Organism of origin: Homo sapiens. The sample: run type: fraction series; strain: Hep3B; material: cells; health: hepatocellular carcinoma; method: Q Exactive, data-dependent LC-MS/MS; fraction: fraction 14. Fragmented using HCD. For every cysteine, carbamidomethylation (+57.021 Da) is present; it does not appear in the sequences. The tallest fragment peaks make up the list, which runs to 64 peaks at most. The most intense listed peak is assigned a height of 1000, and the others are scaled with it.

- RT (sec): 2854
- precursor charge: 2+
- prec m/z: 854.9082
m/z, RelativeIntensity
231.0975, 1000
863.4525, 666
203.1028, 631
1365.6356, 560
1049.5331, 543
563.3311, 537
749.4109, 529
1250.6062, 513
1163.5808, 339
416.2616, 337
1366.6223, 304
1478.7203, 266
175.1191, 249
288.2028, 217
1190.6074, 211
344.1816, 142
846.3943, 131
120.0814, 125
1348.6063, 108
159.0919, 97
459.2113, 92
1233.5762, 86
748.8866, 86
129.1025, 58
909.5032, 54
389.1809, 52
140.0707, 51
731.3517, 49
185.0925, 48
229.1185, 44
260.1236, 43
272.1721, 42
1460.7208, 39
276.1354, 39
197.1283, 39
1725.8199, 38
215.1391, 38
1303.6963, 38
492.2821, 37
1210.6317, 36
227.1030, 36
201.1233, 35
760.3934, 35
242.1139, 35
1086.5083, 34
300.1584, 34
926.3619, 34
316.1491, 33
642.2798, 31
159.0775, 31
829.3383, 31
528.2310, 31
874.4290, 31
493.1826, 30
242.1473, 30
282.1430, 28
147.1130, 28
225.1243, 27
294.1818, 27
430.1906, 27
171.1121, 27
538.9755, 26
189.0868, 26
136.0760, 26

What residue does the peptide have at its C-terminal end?
Arginine (R)

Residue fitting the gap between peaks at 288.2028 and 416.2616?
Measured gap 128.0588 versus residue mass 128.0586: a match to glutamine (Q).

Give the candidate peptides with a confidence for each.
TELDSNWNWFQLR [0.99]

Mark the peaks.
175.12 -> y1, 288.20 -> y2, 416.26 -> y3, 563.33 -> y4, 749.41 -> y5, 863.45 -> y6, 1049.53 -> y7, 1163.58 -> y8, 1250.61 -> y9, 1365.64 -> y10, 1478.72 -> y11, 231.10 -> b2, 344.18 -> b3, 459.21 -> b4, 1233.58 -> y9-NH3, 1348.61 -> y10-NH3, 1460.72 -> y11-H2O, 731.35 -> y11-NH3^2+, 528.23 -> b5-H2O, 642.28 -> b6-H2O, 829.34 -> b7-NH3, 203.10 -> a2, 846.39 -> p-NH3^2+, 201.12 -> LD-CO internal, 229.12 -> LD internal, 276.14 -> FQ internal, 316.15 -> LDS internal, 430.19 -> LDSN internal, 120.08 -> F immonium, 159.09 -> W immonium

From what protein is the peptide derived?
ADP-ribosylation factor GTPase-activating protein 2 (ARFGAP2, Q8N6H7), residues 66 to 78.

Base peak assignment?
m/z: 231.0975 | Ion: b2 | Description: the first 2 residues (TE), charge 1+

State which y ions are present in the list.
y1, y2, y3, y4, y5, y6, y7, y8, y9, y10 and y11.

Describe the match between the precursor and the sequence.
From the calculated m/z, 854.9075, an error of +0.8 ppm follows.